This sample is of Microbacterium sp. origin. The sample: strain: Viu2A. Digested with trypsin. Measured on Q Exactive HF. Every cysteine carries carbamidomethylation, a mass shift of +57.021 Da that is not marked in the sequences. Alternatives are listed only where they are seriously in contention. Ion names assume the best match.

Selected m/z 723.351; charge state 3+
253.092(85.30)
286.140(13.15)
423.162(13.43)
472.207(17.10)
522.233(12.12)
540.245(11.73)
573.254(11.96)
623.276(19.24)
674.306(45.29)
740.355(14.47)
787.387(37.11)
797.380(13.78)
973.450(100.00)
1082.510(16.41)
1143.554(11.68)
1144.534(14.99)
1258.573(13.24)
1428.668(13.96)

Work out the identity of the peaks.
mz,ion
472.207,y3 +HCR
573.254,y4 +T
674.306,y5 +T
787.387,y6 +L
973.450,y8 +GE
1143.554,y10 +GI
1258.573,y11 +D
253.092,b2 +DH
540.245,b5 +STV
740.355,b7 +TV
797.380,b8 +G
1082.510,b11 +IDG
423.162,b4-18
522.233,b5-18
623.276,b6-18
286.140,internal GID

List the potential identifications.
- DHSTVTVGIDGIGELTTHCR: very high, 99%